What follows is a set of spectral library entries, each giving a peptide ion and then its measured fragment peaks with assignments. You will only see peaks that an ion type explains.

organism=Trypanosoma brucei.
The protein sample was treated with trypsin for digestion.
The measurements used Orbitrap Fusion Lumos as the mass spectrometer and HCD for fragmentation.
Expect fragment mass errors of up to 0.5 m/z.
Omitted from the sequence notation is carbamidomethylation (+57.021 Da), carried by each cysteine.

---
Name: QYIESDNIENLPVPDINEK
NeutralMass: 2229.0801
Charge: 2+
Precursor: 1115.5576
mz_values: [264.17, 274.11, 292.20, 373.25, 387.23, 388.24, 390.26, 391.26, 405.28, 503.33, 504.32, 516.29, 517.29, 534.30, 618.41, 697.53, 698.47, 715.46, 716.40, 832.43, 833.42, 834.48, 850.43, 893.46, 911.55, 912.54, 946.54, 947.46, 1024.66, 1025.59, 1138.72, 1189.56, 1249.73, 1267.76, 1268.72, 1301.72, 1302.66, 1303.65, 1609.90, 1696.94, 1697.93]
intensity_values: [138, 62, 133, 47, 51, 110, 163, 44, 124, 172, 45, 43, 56, 47, 42, 63, 99, 1000, 313, 45, 67, 42, 48, 42, 518, 257, 120, 41, 86, 52, 57, 45, 47, 123, 83, 57, 95, 64, 44, 52, 51]
annotation: ["a2", "b2-H2O", "b2", "y3-NH3", "b3-H2O", "b3-NH3", "y3", "y3 13C", "b3", "y4", "y4 13C", "b4-H2O", "b4-NH3", "b4", "y5", "y6-H2O", "y6-NH3", "y6", "y6 13C", "b7-H2O", "b7-NH3", "b7-NH3 13C", "b7", "y8-H2O", "y8", "y8 13C", "b8-NH3", "b8-NH3 13C", "y9", "y9 13C", "y10", "b10-NH3", "y11-H2O", "y11", "y11 13C", "b11-H2O", "b11-NH3", "b11-NH3 13C", "y14", "y15", "y15 13C"]
Chance of being right: 99%